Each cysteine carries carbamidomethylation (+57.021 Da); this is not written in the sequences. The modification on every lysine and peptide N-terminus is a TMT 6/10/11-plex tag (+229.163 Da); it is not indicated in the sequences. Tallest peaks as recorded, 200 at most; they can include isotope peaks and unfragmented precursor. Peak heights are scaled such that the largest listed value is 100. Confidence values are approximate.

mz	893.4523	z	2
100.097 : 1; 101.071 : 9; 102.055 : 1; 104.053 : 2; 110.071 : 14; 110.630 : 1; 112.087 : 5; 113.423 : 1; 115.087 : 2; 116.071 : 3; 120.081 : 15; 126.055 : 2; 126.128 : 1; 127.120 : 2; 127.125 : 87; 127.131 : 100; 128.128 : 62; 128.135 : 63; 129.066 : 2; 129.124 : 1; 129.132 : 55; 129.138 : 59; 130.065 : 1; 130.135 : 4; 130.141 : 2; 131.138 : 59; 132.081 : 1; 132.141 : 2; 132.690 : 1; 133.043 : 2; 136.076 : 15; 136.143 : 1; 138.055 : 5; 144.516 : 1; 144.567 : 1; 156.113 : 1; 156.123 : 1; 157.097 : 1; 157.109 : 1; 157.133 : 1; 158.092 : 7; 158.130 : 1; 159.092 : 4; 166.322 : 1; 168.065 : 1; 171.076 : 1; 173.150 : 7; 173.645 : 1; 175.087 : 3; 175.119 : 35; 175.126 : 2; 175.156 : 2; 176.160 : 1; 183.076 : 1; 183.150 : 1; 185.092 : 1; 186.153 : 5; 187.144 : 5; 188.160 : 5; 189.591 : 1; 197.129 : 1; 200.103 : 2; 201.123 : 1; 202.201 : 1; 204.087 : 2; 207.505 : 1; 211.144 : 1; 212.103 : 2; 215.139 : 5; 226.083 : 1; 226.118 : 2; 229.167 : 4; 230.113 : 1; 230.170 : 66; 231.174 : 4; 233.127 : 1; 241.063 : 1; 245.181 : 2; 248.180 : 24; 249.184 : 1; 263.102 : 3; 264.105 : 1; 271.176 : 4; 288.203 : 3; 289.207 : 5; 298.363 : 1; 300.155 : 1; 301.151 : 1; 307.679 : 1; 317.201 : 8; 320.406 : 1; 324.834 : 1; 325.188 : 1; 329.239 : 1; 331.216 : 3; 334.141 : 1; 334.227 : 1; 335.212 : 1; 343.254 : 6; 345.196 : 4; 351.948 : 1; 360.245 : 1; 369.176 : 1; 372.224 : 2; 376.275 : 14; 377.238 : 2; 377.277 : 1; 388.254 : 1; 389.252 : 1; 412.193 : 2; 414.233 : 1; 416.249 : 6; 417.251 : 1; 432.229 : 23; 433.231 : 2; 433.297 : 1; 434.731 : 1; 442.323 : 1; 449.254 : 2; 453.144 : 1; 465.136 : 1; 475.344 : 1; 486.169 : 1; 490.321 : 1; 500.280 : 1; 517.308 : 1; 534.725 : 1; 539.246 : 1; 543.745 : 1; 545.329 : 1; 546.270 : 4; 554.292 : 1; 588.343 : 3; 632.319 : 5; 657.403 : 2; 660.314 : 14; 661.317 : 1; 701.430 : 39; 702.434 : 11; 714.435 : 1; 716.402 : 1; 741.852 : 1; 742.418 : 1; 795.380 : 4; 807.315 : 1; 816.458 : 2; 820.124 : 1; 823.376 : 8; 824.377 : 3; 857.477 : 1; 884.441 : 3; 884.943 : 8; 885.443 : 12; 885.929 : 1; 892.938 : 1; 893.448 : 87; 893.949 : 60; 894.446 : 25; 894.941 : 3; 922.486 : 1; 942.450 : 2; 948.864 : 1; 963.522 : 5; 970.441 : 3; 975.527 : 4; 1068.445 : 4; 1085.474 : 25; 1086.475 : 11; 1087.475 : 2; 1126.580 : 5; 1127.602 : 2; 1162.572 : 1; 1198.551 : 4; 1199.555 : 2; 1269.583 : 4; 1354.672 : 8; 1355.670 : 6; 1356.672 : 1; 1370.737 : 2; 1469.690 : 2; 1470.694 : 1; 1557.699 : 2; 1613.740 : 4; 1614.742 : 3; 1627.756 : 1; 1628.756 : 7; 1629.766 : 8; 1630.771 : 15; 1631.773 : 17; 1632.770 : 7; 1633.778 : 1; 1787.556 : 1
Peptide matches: {"SDNNYFDLAQTLR": 0.99}
Precursor error: +0.2 ppm
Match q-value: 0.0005
Precursor neutral mass: 1784.890 Da
Termini: one end was not made by the enzyme
Ions assigned:
| m/z | ion |
|---|---|
| 101.071 | immonium Q |
| 112.087 | immonium R-NH3 |
| 120.081 | immonium F |
| 126.128 | tag reporter |
| 127.120 | tag reporter |
| 127.125 | tag reporter |
| 127.131 | tag reporter |
| 128.128 | tag reporter |
| 128.135 | tag reporter |
| 129.124 | tag reporter |
| 129.132 | tag reporter |
| 129.138 | tag reporter |
| 130.135 | tag reporter |
| 130.141 | tag reporter |
| 131.138 | tag reporter |
| 132.141 | tag reporter M+1 |
| 136.076 | immonium Y |
| 157.109 | y1-H2O |
| 158.092 | y1-NH3 |
| 175.119 | y1 |
| 187.144 | internal TL-CO |
| 197.129 | internal TL-H2O |
| 200.103 | internal AQ |
| 212.103 | internal QT-H2O |
| 215.139 | internal TL |
| 230.113 | internal QT |
| 230.170 | intact tag |
| 231.174 | intact tag M+1 |
| 263.102 | internal FD |
| 264.105 | internal FD M+1 |
| 271.176 | y2-NH3 |
| 288.203 | y2 |
| 289.207 | a1 |
| 300.155 | internal DLA |
| 301.151 | internal AQT |
| 317.201 | b1 |
| 372.224 | y3-NH3 |
| 389.252 | y3 |
| 414.233 | internal LAQT |
| 432.229 | b2 |
| 433.231 | b2 M+1 |
| 500.280 | y4-NH3 |
| 517.308 | y4 |
| 539.246 | internal YFDL |
| 546.270 | b3 |
| 588.343 | y5 |
| 632.319 | a4 |
| 660.314 | b4 |
| 661.317 | b4 M+1 |
| 701.430 | y6 |
| 702.434 | y6 M+1 |
| 795.380 | a5 |
| 816.458 | y7 |
| 823.376 | b5 |
| 824.377 | b5 M+1 |
| 884.441 | p-H2O²⁺ |
| 884.943 | p-NH3²⁺ |
| 885.443 | p-NH3²⁺ M+1 |
| 893.448 | p²⁺ |
| 893.949 | p²⁺ M+1 |
| 894.446 | p²⁺ M+2 |
| 894.941 | p²⁺ M+3 |
| 942.450 | a6 |
| 963.522 | y8 |
| 970.441 | b6 |
| 1068.445 | b7-NH3 |
| 1085.474 | b7 |
| 1086.475 | b7 M+1 |
| 1087.475 | b7 M+2 |
| 1126.580 | y9 |
| 1198.551 | b8 |
| 1199.555 | b8 M+1 |
| 1269.583 | b9 |
| 1354.672 | y11 |
| 1355.670 | y11 M+1 |
| 1356.672 | y11 M+2 |
| 1469.690 | y12 |
| 1470.694 | y12 M+1 |

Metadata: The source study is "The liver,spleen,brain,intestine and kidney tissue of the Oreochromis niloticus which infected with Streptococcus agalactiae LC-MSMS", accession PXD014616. The material is from Oreochromis niloticus niloticus. Sample conditions: fraction: 10. Enzyme: trypsin. Instrument and fragmentation method: Q Exactive, HCD.